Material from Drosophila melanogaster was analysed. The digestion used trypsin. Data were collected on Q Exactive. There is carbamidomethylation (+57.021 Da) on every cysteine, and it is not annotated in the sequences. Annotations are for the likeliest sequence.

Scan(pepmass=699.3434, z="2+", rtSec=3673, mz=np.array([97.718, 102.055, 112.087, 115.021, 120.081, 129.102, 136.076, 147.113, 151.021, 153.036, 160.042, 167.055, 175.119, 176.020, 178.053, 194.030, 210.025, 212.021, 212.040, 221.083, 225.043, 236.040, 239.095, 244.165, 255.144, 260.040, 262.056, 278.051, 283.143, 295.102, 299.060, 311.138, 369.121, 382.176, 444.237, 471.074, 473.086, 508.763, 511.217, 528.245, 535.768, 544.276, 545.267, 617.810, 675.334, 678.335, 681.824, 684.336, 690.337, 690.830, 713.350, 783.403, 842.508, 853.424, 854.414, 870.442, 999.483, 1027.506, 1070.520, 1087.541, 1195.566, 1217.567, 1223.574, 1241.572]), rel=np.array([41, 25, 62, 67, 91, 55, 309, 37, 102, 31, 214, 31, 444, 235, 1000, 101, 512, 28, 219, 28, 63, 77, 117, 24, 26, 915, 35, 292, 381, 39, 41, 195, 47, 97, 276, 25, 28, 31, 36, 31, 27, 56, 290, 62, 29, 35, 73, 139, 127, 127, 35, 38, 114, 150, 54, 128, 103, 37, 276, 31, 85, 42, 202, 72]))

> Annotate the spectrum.
175.119 = y1; 545.267 = y5; 444.237 = y8++; 508.763 = y9++; 1087.541 = y10; 544.276 = y10++; 617.810 = y11++; 311.138 = b2; 382.176 = b3; 511.217 = b4; 853.424 = b7; 1223.574 = b11; 528.245 = y5-NH3; 684.336 = y6-NH3; 783.403 = y7-NH3; 870.442 = y8-NH3; 999.483 = y9-NH3; 1070.520 = y10-NH3; 535.768 = y10-NH3++; 283.143 = a2; 1195.566 = a11; 690.337 = prec-H2O++; 690.830 = prec-NH3++; 102.055 = E immonium; 112.087 = R-NH3 immonium; 120.081 = F immonium; 136.076 = Y immonium

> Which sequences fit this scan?
  YFAESVRPGSER, 0.99

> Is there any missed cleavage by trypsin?
Zero.

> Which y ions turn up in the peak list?
y1, y5, y8, y9, y10 and y11.

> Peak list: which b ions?
b2, b3, b4, b7 and b11.

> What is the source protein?
Vitellogenin-3 (Yp3, P06607), residues 342 to 353; number of other genes with the same peptide: 1.